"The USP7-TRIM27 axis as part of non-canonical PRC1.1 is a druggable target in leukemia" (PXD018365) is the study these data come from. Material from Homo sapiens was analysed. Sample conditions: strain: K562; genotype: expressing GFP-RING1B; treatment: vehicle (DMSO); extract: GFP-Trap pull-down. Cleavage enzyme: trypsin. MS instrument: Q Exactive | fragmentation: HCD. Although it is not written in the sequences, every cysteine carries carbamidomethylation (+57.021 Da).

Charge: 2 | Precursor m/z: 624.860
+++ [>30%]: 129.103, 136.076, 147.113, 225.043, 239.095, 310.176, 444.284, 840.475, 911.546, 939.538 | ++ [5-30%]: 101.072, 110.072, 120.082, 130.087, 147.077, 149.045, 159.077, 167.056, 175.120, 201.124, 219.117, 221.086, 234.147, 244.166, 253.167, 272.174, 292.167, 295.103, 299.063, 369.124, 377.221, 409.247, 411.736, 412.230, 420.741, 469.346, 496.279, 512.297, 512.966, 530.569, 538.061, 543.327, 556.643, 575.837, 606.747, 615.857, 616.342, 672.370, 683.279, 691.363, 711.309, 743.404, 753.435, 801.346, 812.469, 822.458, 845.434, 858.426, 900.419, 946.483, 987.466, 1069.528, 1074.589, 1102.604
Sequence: LRNQLQSVYK
ID confidence: high
Alternatives: none in contention
Mods: none | Monoisotopic mass: 1247.6986 Da | Explained intensity: 56% | Backbone bonds with an ion: 5 of 9 | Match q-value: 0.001 | From protein: Polycomb group RING finger protein 1 (PCGF1, Q9BSM1) | Residues: 15-24 | Protein's organism: Homo sapiens | Residues whose order the peaks leave open: L1-Q4, L5-Q6
Peak identities: 147.113 y1; 310.176 y2; 409.247 y3; 496.279 y4; 512.297 b4; 753.435 b6; 377.221 b6 2+; 840.475 b7; 420.741 b7 2+; 939.538 b8; 1102.604 b9; 129.103 y1-H2O; 130.087 y1-NH3; 292.167 y2-H2O; 253.167 b2-NH3; 822.458 b7-H2O; 411.736 b7-H2O 2+; 412.230 b7-NH3 2+; 911.546 a8; 615.857 p-H2O 2+; 616.342 p-NH3 2+; 101.072 imm(Q); 136.076 imm(Y)